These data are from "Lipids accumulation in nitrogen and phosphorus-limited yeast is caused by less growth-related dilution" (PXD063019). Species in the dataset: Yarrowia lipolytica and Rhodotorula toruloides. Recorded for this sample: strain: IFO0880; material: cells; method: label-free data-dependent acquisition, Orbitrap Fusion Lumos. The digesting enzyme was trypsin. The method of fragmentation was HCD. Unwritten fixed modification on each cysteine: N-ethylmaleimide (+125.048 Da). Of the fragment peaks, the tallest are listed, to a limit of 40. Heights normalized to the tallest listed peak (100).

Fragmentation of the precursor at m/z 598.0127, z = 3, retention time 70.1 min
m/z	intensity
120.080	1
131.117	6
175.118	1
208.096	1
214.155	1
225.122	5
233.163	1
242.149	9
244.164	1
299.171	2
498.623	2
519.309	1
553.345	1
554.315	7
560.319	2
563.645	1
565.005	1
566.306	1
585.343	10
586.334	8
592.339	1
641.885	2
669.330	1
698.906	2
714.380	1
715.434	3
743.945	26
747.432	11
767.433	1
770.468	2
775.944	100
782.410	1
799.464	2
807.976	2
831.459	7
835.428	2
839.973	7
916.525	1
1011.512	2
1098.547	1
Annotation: y1 (175.12) | y8 (916.53) | y10²⁺ (585.34) | y11²⁺ (641.89) | y12²⁺ (698.91) | y13²⁺ (747.43) | y13³⁺ (498.62) | y14²⁺ (775.94) | y15²⁺ (839.97) | y15³⁺ (560.32) | b2 (242.15) | b3 (299.17) | y10-CH4SO²⁺ (553.35) | y13-CH4SO²⁺ (715.43) | y14-CH4SO²⁺ (743.95) | y14-NH3²⁺ (767.43) | y15-CH4SO²⁺ (807.98) | y15-NH3²⁺ (831.46) | b2-NH3 (225.12) | a2 (214.16) | precursor-NH3³⁺ (592.34)
Plausible peptides:
1. LQGPNLPRPLLSLM[Oxidation]AR 0.99
Calculated monoisotopic mass: 1791.0189 Da
Matched intensity: 82%
Bonds covered: 8 of 15
From protein: RHTO0S07e03070g1_1 (FGENESH: predicted gene_7.72, A0A061B724)
Residues: 285-300
Species: Rhodotorula toruloides
Observed mass: 1791.016 Da
Residues whose order the peaks leave open: P7-R8, P9-A15